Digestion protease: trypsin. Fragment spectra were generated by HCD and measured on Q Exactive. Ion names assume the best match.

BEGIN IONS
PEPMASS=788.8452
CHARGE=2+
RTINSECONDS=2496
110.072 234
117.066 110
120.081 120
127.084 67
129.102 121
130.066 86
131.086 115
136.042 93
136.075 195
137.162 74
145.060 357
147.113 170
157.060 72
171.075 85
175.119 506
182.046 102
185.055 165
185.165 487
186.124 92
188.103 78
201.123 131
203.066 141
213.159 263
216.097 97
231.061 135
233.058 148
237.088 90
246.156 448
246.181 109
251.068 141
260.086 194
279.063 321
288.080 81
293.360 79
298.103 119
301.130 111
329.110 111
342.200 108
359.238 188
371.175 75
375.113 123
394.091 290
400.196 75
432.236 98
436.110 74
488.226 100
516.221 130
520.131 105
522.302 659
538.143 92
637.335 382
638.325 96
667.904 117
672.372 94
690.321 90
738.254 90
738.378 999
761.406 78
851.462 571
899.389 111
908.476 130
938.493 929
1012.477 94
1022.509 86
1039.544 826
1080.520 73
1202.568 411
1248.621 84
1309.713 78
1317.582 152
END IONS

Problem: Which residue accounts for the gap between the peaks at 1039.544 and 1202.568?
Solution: The separation is 163.024, consistent with methionine (M) with dioxidation at residue mass 163.030.

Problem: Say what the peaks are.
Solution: 175.119 = y1 +R, 246.156 = y2 +A, 359.238 = y3 +I, 522.302 = y4 +Y, 637.335 = y5 +D, 738.378 = y6 +T, 851.462 = y7 +L, 938.493 = y8 +S, 1039.544 = y9 +T, 1202.568 = y10 +M(diox), 1317.582 = y11 +D, 145.060 = b2 +SG, 260.086 = b3 +D, 375.113 = b4 +D, 538.143 = b5 +M(diox), 1022.509 = y9-NH3, 520.131 = b5-H2O, 117.066 = a2, 201.123 = int. SL, 203.066 = int. DD-CO, 231.061 = int. DD, 251.068 = int. DM(diox)-CO, 279.063 = int. DM(diox), 288.080 = int. GDD, 394.091 = int. DDM(diox), 136.075 = Y immonium

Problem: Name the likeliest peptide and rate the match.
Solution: SGDDM(diox)TSLTDYIAR - fairly high

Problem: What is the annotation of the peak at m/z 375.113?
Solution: That's b4 at m/z 375.113, in other words the first 4 residues (SGDD), charge 1+.

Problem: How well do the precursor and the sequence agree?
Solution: The expected m/z is 788.8434, making the error +2.3 ppm.

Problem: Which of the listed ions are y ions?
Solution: y1, y2, y3, y4, y5, y6, y7, y8, y9, y10 and y11.

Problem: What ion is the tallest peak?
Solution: The peak at m/z 738.378 is the ion y6, which here means the last 6 residues (TDYIAR), charge 1+.